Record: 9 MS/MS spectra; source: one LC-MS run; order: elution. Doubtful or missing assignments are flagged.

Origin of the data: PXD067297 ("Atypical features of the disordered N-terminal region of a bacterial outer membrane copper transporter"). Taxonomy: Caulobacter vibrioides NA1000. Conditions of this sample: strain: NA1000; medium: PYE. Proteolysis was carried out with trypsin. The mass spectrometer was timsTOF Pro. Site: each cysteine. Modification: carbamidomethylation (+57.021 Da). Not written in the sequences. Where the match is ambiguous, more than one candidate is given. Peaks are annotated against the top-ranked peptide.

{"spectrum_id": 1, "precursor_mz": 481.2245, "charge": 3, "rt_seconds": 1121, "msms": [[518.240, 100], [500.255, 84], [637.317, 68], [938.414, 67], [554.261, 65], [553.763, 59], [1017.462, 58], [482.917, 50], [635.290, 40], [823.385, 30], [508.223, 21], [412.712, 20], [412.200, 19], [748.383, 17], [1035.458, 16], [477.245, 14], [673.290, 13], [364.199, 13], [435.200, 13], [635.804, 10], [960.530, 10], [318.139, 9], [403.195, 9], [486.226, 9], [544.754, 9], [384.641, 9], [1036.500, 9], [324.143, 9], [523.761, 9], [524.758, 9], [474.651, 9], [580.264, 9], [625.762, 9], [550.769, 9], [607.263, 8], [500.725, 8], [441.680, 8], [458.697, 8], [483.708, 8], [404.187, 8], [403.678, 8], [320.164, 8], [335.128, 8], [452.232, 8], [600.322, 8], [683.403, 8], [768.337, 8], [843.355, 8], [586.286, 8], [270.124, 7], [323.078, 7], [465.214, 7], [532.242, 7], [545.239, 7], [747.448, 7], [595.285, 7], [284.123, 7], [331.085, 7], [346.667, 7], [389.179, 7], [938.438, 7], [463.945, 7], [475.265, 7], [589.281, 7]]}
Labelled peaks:
500.255 y4
637.317 y5
823.385 y6
412.200 y6^2
938.414 y7
1035.458 y8
518.240 y8^2
553.763 y9^2
635.290 y10^2
403.195 y6-H2O^2
1017.462 y8-H2O
544.754 y9-H2O^2
545.239 y9-NH3^2
318.139 b3-H2O
389.179 b4-H2O
486.226 b5-H2O
284.123 internal-APD
324.143 internal-WH
554.261 y9^2 13C
Hits:
1. ATYAPDWHHSTR | very high, 99%
Formula: C64H88N20O19 | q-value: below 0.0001 | Stretches of unproven order: A1-T2, H9-R12

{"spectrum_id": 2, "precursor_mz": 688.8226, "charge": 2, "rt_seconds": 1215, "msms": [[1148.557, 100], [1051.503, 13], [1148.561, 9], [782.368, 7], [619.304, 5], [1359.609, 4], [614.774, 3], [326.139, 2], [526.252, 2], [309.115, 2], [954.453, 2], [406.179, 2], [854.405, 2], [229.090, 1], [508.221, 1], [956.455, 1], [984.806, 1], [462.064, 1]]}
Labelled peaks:
619.304 y5
782.368 y6
954.453 y8
1051.503 y9
526.252 y9^2
1148.557 y10
229.090 b2
309.115 b3-NH3
Hits:
1. NNPPTAYDETVR | high, 90%
Formula: C58H89N17O22 | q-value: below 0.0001 | Stretches of unproven order: T5-A6, D8-R12

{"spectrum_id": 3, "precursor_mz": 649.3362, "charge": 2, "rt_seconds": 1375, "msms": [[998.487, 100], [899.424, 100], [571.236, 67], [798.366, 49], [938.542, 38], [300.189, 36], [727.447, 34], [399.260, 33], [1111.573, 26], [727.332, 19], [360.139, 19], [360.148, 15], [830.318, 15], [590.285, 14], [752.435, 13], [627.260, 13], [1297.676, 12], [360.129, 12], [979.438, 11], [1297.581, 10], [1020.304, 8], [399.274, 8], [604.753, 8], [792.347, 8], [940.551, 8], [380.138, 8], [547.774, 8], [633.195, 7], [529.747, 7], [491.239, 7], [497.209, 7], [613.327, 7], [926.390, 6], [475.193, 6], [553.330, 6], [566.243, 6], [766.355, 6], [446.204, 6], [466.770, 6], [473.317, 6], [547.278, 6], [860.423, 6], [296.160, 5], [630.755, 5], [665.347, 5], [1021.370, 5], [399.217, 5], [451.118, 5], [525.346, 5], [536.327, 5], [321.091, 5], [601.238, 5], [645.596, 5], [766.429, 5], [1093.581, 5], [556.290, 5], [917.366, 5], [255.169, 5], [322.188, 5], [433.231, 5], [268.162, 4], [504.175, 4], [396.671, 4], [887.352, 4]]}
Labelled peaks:
798.366 y7
899.424 y8
998.487 y9
1111.573 y10
556.290 y10^2
300.189 b3
399.260 b4
766.355 b7
491.239 y9-NH3^2
547.278 y10-H2O^2
547.774 y10-NH3^2
1297.676 p
Hits:
1. SVLVTVEAKGEK, carrying a calcium ion in place of two protons (+37.947 Da) at an undetermined site | low, 40%
2. none of these | low, 60%

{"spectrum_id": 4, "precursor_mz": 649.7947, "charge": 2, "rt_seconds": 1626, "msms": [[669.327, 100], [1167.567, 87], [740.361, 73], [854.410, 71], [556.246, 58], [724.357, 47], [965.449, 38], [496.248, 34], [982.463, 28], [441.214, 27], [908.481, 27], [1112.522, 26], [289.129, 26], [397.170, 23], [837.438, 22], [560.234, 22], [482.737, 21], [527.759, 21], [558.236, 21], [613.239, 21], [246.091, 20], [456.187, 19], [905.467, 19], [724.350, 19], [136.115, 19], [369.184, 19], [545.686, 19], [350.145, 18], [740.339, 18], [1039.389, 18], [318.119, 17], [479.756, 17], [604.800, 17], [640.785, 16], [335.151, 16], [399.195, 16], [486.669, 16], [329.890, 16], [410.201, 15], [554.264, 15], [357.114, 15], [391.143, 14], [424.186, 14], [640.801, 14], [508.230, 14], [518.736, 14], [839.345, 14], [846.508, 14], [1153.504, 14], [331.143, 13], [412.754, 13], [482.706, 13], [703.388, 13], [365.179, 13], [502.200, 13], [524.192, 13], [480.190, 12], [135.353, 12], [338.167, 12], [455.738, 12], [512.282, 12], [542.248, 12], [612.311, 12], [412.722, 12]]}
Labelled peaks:
441.214 y3
556.246 y4
669.327 y5
740.361 y6
854.410 y7
982.463 y8
1167.567 y11
246.091 b3
424.186 y3-NH3
965.449 y8-NH3
482.737 y8-H2O^2
518.736 y9-NH3^2
613.239 b7-NH3
640.785 p-H2O^2
Hits:
1. MGGAQNAIDYMK | very high, 99%
Formula: C54H87N15O18S2 | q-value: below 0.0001 | Stretches of unproven order: Y10-K12

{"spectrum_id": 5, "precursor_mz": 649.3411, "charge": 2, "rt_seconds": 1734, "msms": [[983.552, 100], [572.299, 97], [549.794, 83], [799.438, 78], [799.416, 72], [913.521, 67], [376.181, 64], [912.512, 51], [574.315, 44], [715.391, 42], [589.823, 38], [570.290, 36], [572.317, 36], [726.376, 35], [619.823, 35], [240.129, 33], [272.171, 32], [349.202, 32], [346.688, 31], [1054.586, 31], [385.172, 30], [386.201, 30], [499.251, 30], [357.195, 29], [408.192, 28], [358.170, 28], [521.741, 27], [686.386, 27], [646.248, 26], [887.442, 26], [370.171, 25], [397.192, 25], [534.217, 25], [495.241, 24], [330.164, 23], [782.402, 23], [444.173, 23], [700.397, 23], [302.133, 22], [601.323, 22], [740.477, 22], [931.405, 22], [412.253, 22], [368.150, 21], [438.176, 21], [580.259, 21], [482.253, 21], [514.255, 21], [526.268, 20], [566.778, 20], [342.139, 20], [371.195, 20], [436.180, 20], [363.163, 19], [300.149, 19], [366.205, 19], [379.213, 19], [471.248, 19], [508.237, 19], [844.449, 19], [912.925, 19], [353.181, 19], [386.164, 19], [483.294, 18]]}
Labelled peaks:
376.181 y3
572.299 y5
799.438 y7
912.512 y8
983.552 y9
1054.586 y10
386.164 b5
499.251 b6
726.376 b8
358.170 y3-H2O
782.402 y7-NH3
368.150 b5-H2O
412.253 internal-AINL
Hits:
1. GADAAINLPVNDK | very high, 99%
Formula: C55H92N16O20 | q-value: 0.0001 | Stretches of unproven order: G1-D3, N7-L8, P9-V10, N11-K13

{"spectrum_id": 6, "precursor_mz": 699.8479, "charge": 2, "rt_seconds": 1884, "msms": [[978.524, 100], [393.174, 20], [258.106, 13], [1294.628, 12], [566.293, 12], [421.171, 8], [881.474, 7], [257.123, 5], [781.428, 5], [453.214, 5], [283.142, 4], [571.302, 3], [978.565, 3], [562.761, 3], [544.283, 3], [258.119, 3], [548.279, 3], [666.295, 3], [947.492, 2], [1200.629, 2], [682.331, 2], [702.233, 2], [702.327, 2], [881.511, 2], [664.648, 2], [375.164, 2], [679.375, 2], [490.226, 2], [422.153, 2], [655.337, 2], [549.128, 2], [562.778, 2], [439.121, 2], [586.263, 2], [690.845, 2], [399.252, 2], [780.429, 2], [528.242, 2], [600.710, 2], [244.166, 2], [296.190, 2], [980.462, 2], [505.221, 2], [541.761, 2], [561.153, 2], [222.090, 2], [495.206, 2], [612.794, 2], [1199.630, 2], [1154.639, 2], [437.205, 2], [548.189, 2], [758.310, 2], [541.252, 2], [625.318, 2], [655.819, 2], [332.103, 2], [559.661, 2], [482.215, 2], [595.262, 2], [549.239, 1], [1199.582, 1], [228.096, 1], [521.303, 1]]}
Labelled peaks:
453.214 y3
566.293 y4
679.375 y5
780.429 y6
881.474 y7
978.524 y8
571.302 y9^2
258.106 b3
421.171 b4
548.279 y4-H2O
562.778 y9-NH3^2
655.819 y11-NH3^2
393.174 a4
690.845 p-H2O^2
Hits:
1. AQ(deam)GYPTTIIYDR | high, 95%
Formula: C63H95N15O21 | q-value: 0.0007 | Stretches of unproven order: A1-G3, Y10-R12

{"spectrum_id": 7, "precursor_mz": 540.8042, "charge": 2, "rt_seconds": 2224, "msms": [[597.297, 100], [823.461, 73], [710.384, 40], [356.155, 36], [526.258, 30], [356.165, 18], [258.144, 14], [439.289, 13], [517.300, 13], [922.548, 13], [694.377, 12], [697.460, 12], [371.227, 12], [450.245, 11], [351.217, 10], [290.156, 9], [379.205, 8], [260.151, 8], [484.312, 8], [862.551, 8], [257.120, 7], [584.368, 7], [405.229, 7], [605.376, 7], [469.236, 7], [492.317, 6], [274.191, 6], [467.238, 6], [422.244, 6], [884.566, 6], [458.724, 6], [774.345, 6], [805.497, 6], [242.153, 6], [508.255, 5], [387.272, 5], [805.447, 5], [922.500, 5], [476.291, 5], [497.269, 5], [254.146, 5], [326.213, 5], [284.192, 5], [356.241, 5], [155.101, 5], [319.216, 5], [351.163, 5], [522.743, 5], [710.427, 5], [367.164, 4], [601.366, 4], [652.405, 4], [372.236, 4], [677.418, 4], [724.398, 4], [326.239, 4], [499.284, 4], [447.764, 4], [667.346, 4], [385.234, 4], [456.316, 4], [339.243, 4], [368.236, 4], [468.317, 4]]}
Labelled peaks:
356.155 y3
469.236 y4
526.258 y5
597.297 y6
710.384 y7
823.461 y8
258.144 b3
371.227 b4
484.312 b5
508.255 y5-H2O
805.447 y8-H2O
456.316 a5
379.205 internal-AGLH
Hits:
1. SAVLLAGLHAE | very high, 99%
Formula: C48H81N13O15 | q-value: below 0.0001 | Stretches of unproven order: S1-V3, H9-E11

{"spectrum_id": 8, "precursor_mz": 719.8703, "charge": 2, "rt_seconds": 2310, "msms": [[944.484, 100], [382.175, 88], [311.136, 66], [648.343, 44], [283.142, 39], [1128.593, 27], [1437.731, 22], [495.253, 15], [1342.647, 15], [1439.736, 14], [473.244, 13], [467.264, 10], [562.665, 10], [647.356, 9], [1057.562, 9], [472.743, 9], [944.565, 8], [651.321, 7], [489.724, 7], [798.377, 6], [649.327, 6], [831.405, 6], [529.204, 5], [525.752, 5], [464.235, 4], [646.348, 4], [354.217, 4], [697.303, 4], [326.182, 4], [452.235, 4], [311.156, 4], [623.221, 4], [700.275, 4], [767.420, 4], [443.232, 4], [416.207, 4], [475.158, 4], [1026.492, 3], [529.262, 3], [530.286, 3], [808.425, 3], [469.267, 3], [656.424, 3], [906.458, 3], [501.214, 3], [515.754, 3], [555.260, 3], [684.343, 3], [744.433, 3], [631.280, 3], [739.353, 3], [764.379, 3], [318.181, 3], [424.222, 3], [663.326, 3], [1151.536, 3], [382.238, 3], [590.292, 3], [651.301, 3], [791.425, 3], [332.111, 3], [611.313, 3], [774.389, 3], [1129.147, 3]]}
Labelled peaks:
648.343 y5
424.222 y7^2
944.484 y8
472.743 y8^2
1057.562 y9
1128.593 y10
646.348 y11^2
311.136 b2
382.175 b3
495.253 b4
464.235 y8-NH3^2
774.389 b7-NH3
283.142 a2
467.264 a4
Hits:
1. FYALPQAPQ(deam)QFK | low, 45%
2. FYALPQAPQQ(deam)FK | low, 40%
3. FYALPQ(deam)APQQFK | very low, 5%

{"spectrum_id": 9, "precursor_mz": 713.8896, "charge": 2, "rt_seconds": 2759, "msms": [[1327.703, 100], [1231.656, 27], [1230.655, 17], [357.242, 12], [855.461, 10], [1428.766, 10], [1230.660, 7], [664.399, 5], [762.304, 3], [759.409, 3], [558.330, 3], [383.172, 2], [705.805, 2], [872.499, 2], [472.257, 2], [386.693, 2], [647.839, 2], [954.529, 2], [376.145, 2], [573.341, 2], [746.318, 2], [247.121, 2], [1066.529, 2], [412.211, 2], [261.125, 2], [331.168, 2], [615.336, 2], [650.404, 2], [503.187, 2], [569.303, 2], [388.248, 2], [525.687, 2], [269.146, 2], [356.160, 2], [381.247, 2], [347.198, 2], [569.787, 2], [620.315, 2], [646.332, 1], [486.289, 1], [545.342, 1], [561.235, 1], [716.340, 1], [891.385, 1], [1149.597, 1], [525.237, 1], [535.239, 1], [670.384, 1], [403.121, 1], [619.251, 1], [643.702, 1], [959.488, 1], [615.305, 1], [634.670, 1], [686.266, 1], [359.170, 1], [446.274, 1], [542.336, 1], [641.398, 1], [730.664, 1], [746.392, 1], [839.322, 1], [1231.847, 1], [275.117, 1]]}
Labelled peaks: none
Hits: no peptide assigned